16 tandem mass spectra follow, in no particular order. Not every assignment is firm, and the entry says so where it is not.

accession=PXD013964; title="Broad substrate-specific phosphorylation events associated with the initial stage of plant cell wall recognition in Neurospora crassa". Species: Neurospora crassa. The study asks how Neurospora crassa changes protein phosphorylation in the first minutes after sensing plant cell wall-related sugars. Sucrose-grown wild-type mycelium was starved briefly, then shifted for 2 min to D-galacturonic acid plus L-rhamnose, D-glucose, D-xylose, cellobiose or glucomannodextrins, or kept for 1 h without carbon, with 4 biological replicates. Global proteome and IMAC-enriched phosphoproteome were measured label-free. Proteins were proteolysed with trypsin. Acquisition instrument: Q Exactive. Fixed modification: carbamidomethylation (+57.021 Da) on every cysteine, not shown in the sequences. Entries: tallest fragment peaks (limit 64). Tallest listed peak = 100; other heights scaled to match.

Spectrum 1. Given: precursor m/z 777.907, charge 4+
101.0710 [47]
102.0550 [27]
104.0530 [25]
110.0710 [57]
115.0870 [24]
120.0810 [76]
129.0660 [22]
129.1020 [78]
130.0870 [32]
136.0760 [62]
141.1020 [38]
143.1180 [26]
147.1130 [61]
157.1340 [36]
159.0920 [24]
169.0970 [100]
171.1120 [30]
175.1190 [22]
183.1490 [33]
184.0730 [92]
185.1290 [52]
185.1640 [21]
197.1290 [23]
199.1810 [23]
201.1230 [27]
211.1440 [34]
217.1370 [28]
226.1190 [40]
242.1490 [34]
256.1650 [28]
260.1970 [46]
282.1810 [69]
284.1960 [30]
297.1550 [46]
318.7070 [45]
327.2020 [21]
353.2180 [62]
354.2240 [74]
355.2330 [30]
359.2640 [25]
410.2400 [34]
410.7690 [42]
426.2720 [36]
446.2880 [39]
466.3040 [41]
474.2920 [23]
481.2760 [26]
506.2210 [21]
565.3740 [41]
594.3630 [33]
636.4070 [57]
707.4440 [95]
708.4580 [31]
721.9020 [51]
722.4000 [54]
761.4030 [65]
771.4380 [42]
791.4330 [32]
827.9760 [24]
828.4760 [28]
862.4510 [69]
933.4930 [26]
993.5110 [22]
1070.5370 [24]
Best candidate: GAPAIAIVAALAASVELHNGSCTATGTEDVIK at M+1
Reliability: 0.65
Not ruled out: GAPAIAIVAALAASVELHN(deam)GSCTATGTEDVIK (confidence 0.20)
Fragment matches under the best match: 101.07: a2, 102.06: immonium E, 110.07: immonium H, 129.07: b2, 129.10: y1-H2O, 130.09: y1-NH3, 147.11: y1, 226.12: b3, 242.15: internal VAA, 256.17: internal AIA, 260.20: y2, 282.18: internal PAI, 284.20: internal AIV, 297.16: b4, 327.20: internal AALA, 353.22: internal APAI, 355.23: internal AIVA, 359.26: y3, 410.24: b5, 466.30: internal PAIAI, 474.29: y4, 481.28: b6, 565.37: internal PAIAIV, 594.36: b7, 761.40: y7, 828.48: b18++, 862.45: y8, 933.49: y9

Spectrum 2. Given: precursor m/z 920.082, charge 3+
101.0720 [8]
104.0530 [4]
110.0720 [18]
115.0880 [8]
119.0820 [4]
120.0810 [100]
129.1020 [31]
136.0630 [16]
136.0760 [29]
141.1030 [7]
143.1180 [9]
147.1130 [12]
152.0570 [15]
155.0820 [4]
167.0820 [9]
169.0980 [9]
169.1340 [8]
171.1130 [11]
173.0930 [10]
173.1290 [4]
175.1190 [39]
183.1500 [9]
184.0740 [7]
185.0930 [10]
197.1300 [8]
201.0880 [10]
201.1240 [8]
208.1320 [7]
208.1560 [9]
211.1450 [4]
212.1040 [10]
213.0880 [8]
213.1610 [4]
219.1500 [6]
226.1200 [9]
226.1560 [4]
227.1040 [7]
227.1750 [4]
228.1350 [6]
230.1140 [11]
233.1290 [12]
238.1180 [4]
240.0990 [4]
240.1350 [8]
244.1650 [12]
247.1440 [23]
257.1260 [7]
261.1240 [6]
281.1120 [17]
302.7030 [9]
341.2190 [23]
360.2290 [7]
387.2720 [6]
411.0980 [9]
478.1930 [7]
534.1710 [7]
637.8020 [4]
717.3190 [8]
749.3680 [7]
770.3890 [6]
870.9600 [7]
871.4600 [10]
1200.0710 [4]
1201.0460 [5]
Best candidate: no confident match

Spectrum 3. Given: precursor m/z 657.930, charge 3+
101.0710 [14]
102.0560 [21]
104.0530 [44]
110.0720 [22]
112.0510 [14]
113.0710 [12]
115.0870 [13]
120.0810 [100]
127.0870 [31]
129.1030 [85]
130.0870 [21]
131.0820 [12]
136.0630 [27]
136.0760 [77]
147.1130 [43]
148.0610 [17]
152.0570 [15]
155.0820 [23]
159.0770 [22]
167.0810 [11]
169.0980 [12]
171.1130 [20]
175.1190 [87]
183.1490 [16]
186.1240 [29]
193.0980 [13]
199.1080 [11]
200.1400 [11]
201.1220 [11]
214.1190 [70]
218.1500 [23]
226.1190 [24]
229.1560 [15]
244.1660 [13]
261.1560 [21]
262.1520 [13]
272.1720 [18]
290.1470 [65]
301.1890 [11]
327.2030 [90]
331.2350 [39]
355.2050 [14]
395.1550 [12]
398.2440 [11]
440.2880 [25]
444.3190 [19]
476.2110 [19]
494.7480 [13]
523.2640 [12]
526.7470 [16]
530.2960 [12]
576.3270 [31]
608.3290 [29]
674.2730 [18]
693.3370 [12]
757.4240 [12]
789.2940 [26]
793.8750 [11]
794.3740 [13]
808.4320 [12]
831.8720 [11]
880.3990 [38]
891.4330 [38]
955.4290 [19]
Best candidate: SGSQGMS(ph)FGPPTSM(ox)FNSR at M+1
Reliability: 0.30
Not ruled out: SGS(ph)QGMSFGPPTSM(ox)FNSR at M+1 (confidence 0.15); S(ph)GSQGMSFGPPTSM(ox)FNSR at M+1 (confidence 0.15)
Fragment matches under the best match: 101.07: immonium Q, 104.05: immonium M, 120.08: immonium F, 175.12: y1, 262.15: y2, 494.75: y9-CH4SO++, 523.26: y4, 526.75: y9++, 693.34: y6-CH4SO, 891.43: y8-CH4SO, 955.43: y8

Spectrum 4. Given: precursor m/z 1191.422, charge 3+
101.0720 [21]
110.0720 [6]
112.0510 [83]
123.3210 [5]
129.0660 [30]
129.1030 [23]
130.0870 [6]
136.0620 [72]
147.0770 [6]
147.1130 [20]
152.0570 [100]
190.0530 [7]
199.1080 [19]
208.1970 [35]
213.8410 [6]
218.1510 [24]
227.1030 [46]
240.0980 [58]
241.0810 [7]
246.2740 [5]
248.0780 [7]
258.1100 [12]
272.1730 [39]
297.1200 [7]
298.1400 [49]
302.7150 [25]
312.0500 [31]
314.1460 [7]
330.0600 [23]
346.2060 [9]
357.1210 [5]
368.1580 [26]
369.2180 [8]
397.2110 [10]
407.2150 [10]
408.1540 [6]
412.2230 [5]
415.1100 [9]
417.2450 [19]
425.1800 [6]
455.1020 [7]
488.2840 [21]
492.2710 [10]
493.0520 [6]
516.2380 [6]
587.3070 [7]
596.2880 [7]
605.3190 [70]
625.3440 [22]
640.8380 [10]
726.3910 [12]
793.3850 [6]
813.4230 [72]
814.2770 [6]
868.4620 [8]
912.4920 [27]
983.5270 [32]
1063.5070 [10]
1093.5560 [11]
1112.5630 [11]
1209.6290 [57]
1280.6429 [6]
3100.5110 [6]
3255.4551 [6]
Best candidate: EQQGQS(ph)DEDS(ph)EEEDS(ph)DDEAPEAVSTHAAQAK
Reliability: 0.80
Fragment matches: 101.07: immonium Q, 110.07: immonium H, 129.10: y1-H2O, 130.09: y1-NH3, 147.11: y1, 199.11: internal PE-CO, 218.15: y2, 227.10: internal PE, 240.10: b2-H2O, 241.08: b2-NH3, 258.11: b2, 298.14: internal EAP, 314.15: internal QQG, 346.21: y3, 368.16: b3-H2O, 397.21: internal PEAV, 407.22: y8++, 417.25: y4, 425.18: b4-H2O, 488.28: y5, 492.27: y10++, 605.32: y12++, 625.34: y6, 640.84: y13++, 726.39: y7, 813.42: y8, 912.49: y9, 983.53: y10, 1112.56: y11, 1209.63: y12, 1280.64: y13

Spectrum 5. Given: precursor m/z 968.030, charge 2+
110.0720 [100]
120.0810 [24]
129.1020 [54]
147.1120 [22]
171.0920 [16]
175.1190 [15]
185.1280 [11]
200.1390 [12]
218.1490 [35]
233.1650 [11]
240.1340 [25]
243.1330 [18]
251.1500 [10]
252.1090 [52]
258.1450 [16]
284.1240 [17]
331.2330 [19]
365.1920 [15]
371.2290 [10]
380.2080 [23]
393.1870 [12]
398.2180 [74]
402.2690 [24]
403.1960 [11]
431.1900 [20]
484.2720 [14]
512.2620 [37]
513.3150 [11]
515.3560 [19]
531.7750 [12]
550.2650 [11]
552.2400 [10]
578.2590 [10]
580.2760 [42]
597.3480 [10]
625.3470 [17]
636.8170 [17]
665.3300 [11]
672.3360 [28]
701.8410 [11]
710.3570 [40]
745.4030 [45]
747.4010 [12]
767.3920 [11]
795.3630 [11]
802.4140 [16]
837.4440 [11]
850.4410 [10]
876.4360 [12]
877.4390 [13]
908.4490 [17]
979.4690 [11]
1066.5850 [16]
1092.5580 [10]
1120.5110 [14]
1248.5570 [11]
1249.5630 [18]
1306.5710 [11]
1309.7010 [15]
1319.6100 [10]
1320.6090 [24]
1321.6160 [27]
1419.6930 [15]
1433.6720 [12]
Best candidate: FIHNLGSVGHIEDIAIAK at M+1
Reliability: 0.99
Order taken from the database: F1-I2, G6-V8, G9-H10, I11-D13
Fragment matches: 110.07: immonium H, 120.08: immonium F, 129.10: y1-H2O, 147.11: y1, 185.13: internal IA, 200.14: y2-H2O, 218.15: y2, 233.17: a2, 240.13: internal LGS-H2O, 243.13: internal IE, 251.15: internal IH, 252.11: internal HN, 258.15: internal LGS, 331.23: y3, 365.19: internal IHN, 380.21: b3-H2O, 398.22: b3, 402.27: y4, 512.26: b4, 515.36: y5, 531.78: b10++, 597.35: a5, 625.35: b5, 665.33: b6-NH3, 701.84: b13-NH3++, 710.36: b13++, 802.41: b15++, 837.44: y16++, 850.44: b8-H2O, 908.45: b9-NH3, 1066.59: y10, 1309.70: y13, 1419.69: b13

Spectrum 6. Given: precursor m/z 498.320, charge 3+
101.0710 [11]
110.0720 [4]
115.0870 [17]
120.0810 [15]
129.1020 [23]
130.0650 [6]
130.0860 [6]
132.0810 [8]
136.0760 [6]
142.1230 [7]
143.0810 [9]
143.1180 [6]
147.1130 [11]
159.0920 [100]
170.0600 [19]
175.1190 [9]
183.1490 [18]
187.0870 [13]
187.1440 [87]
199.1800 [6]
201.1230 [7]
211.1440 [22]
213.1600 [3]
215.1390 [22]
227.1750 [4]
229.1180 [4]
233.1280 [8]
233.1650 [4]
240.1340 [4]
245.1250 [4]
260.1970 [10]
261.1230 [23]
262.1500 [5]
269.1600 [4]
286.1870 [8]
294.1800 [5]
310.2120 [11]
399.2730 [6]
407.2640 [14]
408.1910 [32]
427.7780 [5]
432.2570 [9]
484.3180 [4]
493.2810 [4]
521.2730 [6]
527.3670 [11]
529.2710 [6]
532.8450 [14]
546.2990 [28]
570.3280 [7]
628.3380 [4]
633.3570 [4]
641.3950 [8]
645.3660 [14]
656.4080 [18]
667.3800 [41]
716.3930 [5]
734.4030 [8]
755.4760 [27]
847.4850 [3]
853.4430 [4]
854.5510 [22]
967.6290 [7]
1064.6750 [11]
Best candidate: TLLTPLVVEKLPR(me)
Reliability: 0.60
Fragment matches: 187.14: a2, 215.14: b2, 269.16: y2-NH3, 286.19: y2, 310.21: b3-H2O, 399.27: y3, 427.78: y7++, 484.32: y8++, 527.37: y4, 532.85: y9++, 656.41: y5, 755.48: y6, 854.55: y7, 967.63: y8, 1064.68: y9

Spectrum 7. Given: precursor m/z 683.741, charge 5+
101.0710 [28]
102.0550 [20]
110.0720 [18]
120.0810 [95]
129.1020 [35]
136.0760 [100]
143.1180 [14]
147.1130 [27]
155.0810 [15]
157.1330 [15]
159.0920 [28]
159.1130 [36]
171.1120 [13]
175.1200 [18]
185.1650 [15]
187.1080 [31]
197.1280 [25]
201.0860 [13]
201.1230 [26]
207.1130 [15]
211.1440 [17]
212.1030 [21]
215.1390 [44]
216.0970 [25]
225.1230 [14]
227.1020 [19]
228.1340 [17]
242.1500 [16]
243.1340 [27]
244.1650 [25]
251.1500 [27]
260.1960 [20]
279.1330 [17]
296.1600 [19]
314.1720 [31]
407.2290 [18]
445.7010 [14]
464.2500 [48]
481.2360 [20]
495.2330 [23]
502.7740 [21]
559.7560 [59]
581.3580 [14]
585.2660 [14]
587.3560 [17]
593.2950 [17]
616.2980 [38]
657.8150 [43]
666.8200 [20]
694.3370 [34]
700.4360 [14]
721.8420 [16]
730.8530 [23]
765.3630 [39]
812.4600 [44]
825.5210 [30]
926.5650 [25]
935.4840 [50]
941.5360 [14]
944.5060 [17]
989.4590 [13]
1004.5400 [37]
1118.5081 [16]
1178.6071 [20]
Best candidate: LHLDHCNVELTQLSDVQAEYLGLATEGPYK at M+1
Reliability: 0.85
Order taken from the database: L1-H2, L3-N7, L13-L21, G22-A24, P28-Y29
Fragment matches: 101.07: immonium Q, 102.06: immonium E, 110.07: immonium H, 129.10: y1-H2O, 136.08: immonium Y, 147.11: y1, 242.15: internal GLA, 251.15: b2, 407.23: y3, 445.70: b7++, 464.25: y4, 495.23: b8++, 559.76: b9++, 593.30: y5, 616.30: b10++, 657.82: b11-H2O++, 666.82: b11++, 694.34: y6, 721.84: b12-H2O++, 730.85: b12++, 935.48: y9, 989.46: b8, 1118.51: b9

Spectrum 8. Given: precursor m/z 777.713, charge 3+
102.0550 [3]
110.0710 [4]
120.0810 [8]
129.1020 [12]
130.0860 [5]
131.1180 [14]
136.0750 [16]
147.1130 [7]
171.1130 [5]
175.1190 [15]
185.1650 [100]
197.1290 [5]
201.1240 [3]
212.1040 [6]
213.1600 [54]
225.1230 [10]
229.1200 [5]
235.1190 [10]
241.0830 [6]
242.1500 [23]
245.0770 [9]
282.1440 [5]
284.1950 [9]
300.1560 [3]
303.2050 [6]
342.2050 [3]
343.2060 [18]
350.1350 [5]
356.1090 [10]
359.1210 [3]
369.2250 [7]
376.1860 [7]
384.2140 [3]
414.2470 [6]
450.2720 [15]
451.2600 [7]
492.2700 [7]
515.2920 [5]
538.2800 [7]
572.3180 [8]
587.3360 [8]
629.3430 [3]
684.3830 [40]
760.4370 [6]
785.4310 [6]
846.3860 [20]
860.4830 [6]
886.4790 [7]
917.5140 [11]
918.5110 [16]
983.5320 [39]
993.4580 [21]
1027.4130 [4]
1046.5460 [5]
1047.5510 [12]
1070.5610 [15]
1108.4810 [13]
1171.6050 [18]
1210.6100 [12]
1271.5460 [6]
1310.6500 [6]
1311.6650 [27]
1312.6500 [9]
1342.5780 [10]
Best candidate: LVEEDENDTITSPTTPHFGVK at M+2
Reliability: 0.95
Order taken from the database: L1-V2, E4-I10, G19-V20
Fragment matches: 102.06: immonium E, 110.07: immonium H, 120.08: immonium F, 129.10: y1-H2O, 130.09: y1-NH3, 147.11: y1, 185.17: a2, 201.12: internal VE-CO, 213.16: b2, 229.12: internal VE, 235.12: internal PH, 245.08: internal ED, 282.14: internal PTT-H2O, 300.16: internal PTT, 303.21: y3, 342.21: b3, 359.12: internal DEN, 384.21: y7-H2O++, 450.27: y4, 492.27: y9++, 538.28: internal PHFGV, 587.34: y5, 684.38: y6, 785.43: y7, 886.48: y8, 983.53: y9, 1027.41: b9-H2O, 1070.56: y10, 1171.61: y11

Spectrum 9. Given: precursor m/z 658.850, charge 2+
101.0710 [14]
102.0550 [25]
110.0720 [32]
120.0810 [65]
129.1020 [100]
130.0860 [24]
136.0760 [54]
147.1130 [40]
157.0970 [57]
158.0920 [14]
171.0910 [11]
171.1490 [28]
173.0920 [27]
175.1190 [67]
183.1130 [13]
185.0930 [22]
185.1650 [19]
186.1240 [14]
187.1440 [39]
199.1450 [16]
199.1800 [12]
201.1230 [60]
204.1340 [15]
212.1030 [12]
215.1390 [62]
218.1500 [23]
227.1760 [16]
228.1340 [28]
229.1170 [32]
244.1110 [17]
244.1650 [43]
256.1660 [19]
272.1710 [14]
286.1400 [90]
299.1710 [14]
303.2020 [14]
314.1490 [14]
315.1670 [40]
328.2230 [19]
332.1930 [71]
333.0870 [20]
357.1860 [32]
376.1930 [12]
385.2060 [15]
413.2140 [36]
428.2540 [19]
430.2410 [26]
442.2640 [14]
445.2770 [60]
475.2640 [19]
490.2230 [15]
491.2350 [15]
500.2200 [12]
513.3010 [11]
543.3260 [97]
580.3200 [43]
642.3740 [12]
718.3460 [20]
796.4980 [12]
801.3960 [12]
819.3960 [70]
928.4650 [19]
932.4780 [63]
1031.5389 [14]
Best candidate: unknown

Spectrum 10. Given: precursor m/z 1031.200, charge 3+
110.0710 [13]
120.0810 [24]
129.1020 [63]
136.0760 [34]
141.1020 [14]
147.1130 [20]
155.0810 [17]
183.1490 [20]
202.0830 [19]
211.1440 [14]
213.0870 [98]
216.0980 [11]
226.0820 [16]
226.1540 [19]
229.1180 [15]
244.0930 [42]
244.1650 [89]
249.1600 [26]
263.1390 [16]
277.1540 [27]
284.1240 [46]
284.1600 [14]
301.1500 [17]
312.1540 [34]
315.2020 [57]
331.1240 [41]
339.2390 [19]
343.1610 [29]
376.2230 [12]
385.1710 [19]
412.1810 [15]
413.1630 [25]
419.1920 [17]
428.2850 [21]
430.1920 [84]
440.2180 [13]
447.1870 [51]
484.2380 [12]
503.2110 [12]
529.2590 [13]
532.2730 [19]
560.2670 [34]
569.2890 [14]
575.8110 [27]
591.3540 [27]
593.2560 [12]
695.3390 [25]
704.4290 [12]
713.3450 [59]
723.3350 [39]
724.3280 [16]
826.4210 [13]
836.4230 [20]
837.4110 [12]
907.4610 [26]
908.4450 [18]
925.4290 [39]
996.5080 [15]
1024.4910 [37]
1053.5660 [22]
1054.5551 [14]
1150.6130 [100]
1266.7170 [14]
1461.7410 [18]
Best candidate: VSNEVYLLPLKDDGSPDVPGEYIYIAPK
Reliability: 0.90
Specificity: one end was not made by the enzyme
Order taken from the database: V1-N3, Y6-S15, P16-V18, G20-Y22
Fragment matches: 129.10: y1-H2O, 136.08: immonium Y, 147.11: y1, 226.15: y2-H2O, 244.17: y2, 284.12: b3-NH3, 301.15: b3, 312.15: internal PDV, 315.20: y3, 331.12: internal SNE, 339.24: internal PLK, 343.16: internal NEV, 376.22: internal VYL, 412.18: b4-H2O, 413.16: b4-NH3, 428.29: y4, 430.19: b4, 440.22: internal YIY, 447.19: internal PGEY, 529.26: b5, 560.27: internal PGEYI, 569.29: internal PLKDD, 575.81: y10++, 591.35: y5, 704.43: y6, 723.34: internal PGEYIY, 1053.57: y9, 1150.61: y10, 1461.74: y13

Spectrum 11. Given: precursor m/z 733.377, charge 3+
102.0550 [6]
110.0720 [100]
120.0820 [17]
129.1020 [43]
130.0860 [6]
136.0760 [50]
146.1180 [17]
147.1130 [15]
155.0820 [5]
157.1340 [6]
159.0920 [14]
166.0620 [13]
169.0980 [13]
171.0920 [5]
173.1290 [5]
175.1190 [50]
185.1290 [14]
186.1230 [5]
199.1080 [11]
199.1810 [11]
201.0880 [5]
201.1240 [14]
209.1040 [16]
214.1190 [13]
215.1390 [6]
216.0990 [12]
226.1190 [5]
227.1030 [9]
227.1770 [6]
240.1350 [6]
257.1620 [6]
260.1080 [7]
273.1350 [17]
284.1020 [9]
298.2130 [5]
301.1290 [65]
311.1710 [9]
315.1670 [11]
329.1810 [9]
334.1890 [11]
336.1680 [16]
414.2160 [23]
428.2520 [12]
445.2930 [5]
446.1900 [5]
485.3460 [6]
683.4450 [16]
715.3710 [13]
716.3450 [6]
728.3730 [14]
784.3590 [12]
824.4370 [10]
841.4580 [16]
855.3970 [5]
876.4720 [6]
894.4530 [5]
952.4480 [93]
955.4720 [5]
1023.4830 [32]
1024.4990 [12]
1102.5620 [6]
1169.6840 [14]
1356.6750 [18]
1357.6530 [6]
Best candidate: YHLTNVIPVHAPATGGSGYSR at M+1
Reliability: 0.90
Order taken from the database: Y1-H2, T4-V6, P8-H10, T14-S20
Fragment matches: 110.07: immonium H, 136.08: immonium Y, 169.10: internal AP, 175.12: y1, 186.12: internal NV-CO, 209.10: internal HA, 214.12: internal NV, 215.14: internal LT, 216.10: internal TN, 240.14: internal APA, 273.14: a2, 301.13: b2, 311.17: internal LTN-H2O, 315.17: internal TNV, 329.18: internal LTN, 334.19: internal PVH, 414.22: b3, 428.25: internal LTNV, 728.37: b6, 784.36: y8, 824.44: b7-NH3, 841.46: b7, 855.40: y9, 952.45: y10, 1023.48: y11, 1356.68: y14

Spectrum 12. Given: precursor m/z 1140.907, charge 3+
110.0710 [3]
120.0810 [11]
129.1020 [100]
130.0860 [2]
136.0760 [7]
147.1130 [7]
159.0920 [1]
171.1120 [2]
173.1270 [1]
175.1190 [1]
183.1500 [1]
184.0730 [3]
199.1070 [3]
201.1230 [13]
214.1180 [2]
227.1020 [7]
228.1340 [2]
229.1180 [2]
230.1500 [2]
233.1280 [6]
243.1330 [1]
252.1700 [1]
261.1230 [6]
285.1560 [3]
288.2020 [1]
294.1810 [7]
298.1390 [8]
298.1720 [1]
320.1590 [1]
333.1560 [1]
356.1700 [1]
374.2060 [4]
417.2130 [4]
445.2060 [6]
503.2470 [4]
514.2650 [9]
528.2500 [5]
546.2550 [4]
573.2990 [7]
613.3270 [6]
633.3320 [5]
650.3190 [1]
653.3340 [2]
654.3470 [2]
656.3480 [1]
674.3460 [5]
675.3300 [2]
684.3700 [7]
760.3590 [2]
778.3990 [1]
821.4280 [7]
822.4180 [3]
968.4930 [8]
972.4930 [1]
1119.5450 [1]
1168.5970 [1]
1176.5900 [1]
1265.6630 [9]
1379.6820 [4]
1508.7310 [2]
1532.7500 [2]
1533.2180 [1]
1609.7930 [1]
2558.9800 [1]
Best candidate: DIKPEAFTKPYLEFMTENPTVFHAVGYFK at M+1
Reliability: 0.90
Order taken from the database: D1-I2, K3-A6, F7-M15, E17-N18, T20-V21, G26-Y27
Fragment matches: 110.07: immonium H, 120.08: immonium F, 129.10: y1-H2O, 130.09: y1-NH3, 136.08: immonium Y, 147.11: y1, 201.12: a2, 228.13: internal AVG, 229.12: b2, 294.18: y2, 298.14: internal PEA, 320.16: internal AFT, 356.17: internal FHA, 374.21: internal PYL, 445.21: internal PEAF, 503.25: internal PYLE, 514.27: y4, 546.26: internal PEAFT, 613.33: y5, 633.33: y11++, 650.32: internal PYLEF, 653.33: internal PTVFHA, 654.35: b6, 674.35: internal PEAFTK, 684.37: y6, 821.43: y7, 968.49: y8, 1168.60: y10, 1265.66: y11, 1508.73: y13, 1609.79: y14

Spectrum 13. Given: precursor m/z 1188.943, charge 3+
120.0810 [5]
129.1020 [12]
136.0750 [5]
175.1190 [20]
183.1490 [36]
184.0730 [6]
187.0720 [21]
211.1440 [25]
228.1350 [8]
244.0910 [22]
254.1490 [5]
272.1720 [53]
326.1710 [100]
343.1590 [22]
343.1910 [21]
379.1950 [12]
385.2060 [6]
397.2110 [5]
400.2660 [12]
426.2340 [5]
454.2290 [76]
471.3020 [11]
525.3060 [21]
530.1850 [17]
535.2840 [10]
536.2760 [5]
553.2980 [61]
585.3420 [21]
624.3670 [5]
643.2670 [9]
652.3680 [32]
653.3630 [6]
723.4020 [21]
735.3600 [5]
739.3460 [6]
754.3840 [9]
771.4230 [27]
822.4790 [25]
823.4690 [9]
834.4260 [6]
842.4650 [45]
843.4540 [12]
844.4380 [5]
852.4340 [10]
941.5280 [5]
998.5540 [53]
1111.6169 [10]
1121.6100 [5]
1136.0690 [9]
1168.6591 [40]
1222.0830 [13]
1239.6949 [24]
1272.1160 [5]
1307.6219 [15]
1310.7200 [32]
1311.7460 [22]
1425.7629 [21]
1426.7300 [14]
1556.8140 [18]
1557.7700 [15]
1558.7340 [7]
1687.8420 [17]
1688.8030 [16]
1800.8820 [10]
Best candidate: EGIPLDQVVAVGDGANDLLMMDAAGLGVAWNAKPR at M+1
Reliability: 0.98
Order taken from the database: E1-G2, I3-P4, L5-V8, V9-V11, G12-D13, G14-L19
Fragment matches: 175.12: y1, 183.15: internal IP-CO, 187.07: b2, 211.14: internal IP, 228.14: internal QV, 244.09: internal DQ, 272.17: y2, 326.17: internal PLD, 343.16: internal DQV, 379.20: b4-H2O, 397.21: b4, 400.27: y3, 454.23: internal PLDQ, 471.30: y4, 553.30: internal PLDQV, 585.34: y5, 652.37: internal PLDQVV, 735.36: b7-H2O, 771.42: y6, 834.43: b8-H2O, 842.47: y7, 844.44: y16++, 852.43: b8, 941.53: y8, 998.55: y9, 1111.62: y10, 1121.61: b11, 1136.07: y22++, 1168.66: y11, 1222.08: y24++, 1239.69: y12, 1310.72: y13, 1425.76: y14, 1556.81: y15, 1687.84: y16

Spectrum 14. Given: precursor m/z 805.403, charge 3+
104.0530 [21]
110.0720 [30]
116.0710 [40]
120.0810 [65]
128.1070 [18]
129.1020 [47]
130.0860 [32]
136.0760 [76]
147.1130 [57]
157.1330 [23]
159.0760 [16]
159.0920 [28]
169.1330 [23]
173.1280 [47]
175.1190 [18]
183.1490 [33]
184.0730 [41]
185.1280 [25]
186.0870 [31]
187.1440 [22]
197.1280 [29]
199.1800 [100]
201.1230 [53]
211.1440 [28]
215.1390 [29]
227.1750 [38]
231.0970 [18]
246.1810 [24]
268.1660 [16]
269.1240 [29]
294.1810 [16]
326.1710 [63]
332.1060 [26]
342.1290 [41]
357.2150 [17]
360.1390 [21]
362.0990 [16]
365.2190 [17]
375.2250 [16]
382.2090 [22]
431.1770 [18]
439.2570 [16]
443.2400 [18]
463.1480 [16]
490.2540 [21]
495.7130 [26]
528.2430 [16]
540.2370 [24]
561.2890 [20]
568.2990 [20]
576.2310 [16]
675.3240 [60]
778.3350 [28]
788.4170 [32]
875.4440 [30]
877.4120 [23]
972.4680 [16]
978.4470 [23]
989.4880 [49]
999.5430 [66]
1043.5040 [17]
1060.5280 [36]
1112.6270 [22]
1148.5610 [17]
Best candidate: VTDDMIYTSAAALANSLNADEVK at M+2
Reliability: 0.90
Order taken from the database: V1-T2, M5-L13
Fragment matches: 104.05: immonium M, 129.10: y1-H2O, 130.09: y1-NH3, 136.08: immonium Y, 147.11: y1, 173.13: a2, 201.12: b2, 246.18: y2, 332.11: internal TDD, 357.22: y3-H2O, 362.10: internal DDM, 375.23: y3, 431.18: b4, 463.15: internal TDDM, 490.25: y4, 561.29: y5, 675.32: y6, 788.42: y7, 875.44: y8, 972.47: y9-NH3, 989.49: y9, 1043.50: y10-NH3, 1060.53: y10

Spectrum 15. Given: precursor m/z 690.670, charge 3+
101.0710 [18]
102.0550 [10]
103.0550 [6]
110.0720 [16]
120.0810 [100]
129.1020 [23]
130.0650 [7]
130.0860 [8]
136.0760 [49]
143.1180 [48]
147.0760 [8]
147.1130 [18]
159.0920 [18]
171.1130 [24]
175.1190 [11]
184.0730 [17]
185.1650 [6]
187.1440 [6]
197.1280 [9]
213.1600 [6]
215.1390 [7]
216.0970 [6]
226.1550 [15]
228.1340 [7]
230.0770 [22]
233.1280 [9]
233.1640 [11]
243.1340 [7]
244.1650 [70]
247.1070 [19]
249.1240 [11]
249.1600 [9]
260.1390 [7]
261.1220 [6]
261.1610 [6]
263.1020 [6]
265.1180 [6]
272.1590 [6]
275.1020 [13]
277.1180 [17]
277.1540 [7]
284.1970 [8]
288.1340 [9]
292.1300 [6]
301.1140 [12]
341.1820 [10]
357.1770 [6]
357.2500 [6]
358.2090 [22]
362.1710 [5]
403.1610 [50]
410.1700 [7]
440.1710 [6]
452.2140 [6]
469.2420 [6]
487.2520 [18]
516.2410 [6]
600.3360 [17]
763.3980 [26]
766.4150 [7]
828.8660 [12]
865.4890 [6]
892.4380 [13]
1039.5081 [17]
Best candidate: GITWDENTLFEYLENPK at M+1
Reliability: 0.95
Not ruled out: GITWDEN(deam)TLFEYLENPK (confidence 0.05)
Order taken from the database: G1-I2, W4-L9
Fragment matches under the best match: 102.06: immonium E, 120.08: immonium F, 129.10: y1-H2O, 130.09: y1-NH3, 136.08: immonium Y, 143.12: a2, 147.11: y1, 159.09: immonium W, 171.11: b2, 187.14: internal IT-CO, 197.13: internal IT-H2O, 215.14: internal IT, 216.10: internal NT, 226.16: y2-H2O, 233.16: internal LF-CO, 243.13: internal LE, 244.17: y2, 249.12: internal FE-CO, 249.16: internal YL-CO, 260.14: internal TW-CO, 261.16: internal LF, 272.16: b3, 277.12: internal FE, 277.15: internal YL, 288.13: internal TW, 341.18: y3-NH3, 357.18: internal LEN, 358.21: y3, 403.16: internal TWD, 469.24: y4-H2O, 487.25: y4, 600.34: y5, 763.40: y6, 892.44: y7, 1039.51: y8

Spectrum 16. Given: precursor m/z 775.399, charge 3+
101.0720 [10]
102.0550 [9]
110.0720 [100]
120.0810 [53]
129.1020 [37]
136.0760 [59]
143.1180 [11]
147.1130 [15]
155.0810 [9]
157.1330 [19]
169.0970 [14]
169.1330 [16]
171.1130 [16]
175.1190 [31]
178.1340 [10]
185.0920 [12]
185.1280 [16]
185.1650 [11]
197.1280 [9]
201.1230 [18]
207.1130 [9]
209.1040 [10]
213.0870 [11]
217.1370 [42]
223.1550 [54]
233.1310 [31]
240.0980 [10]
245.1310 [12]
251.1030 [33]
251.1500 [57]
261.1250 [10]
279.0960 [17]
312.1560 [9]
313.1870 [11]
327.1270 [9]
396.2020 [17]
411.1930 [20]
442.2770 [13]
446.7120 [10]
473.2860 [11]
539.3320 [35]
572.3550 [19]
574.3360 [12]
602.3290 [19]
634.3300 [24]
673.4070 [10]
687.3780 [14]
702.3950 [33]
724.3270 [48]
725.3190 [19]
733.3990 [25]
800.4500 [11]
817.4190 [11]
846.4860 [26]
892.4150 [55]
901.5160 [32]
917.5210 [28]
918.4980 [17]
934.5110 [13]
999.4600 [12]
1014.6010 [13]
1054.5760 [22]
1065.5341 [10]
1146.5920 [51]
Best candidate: HIADTADPAIAVPDNFVATINR at M+3
Reliability: 0.90
Order taken from the database: H1-I2, A3-D7, I10-V12, P13-D14, N15-V17, A18-N21
Fragment matches: 110.07: immonium H, 120.08: immonium F, 175.12: y1, 223.16: a2, 251.15: b2, 312.16: internal VPD, 411.19: b8++, 446.71: b9++, 574.34: y5, 724.33: b7, 892.42: b9, 934.51: y8, 1065.53: b21-NH3++, 1146.59: y10